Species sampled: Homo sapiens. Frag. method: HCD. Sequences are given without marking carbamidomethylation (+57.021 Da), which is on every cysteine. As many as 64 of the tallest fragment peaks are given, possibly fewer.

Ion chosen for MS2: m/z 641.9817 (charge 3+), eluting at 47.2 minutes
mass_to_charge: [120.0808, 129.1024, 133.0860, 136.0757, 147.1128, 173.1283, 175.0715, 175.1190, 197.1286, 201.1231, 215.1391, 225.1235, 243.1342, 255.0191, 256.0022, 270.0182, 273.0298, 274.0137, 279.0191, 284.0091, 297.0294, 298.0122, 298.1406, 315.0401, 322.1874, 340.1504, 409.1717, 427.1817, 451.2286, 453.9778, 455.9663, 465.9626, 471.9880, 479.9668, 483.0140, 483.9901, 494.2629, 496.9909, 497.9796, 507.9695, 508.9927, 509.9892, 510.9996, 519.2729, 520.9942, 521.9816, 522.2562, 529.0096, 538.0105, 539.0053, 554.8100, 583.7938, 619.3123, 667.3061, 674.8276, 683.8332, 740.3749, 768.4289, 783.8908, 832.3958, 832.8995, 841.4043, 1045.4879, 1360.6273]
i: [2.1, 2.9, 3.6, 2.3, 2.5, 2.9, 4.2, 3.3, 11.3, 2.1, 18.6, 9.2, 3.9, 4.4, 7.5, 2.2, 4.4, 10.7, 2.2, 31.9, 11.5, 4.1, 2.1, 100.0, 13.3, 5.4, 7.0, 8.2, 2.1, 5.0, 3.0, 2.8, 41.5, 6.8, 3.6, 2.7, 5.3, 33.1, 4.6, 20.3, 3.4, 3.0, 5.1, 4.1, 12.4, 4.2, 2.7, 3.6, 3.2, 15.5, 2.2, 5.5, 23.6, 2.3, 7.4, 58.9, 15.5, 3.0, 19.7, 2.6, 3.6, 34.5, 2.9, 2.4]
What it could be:
#1 ELDSIEAELTRRVDM[+15.9949]M, moderate
#2 ELDSIEAELTRRVDMM[+15.9949], very low
Positional isomers that this scan does not fully resolve.
Protein's organism: Homo sapiens
Measured neutral mass: 1922.923 Da
Peak labels under the best match:
215.1391: a2
225.1235: b2-H2O
243.1342: b2
340.1504: b3-H2O
427.1817: b4-H2O
519.2729: y8++
583.7938: y9++
619.3123: y10++
667.3061: y5
674.8276: y11-H2O++
683.8332: y11++
740.3749: y12++
783.8908: y13++
832.3958: y14-H2O++
832.8995: y14-NH3++
841.4043: y14++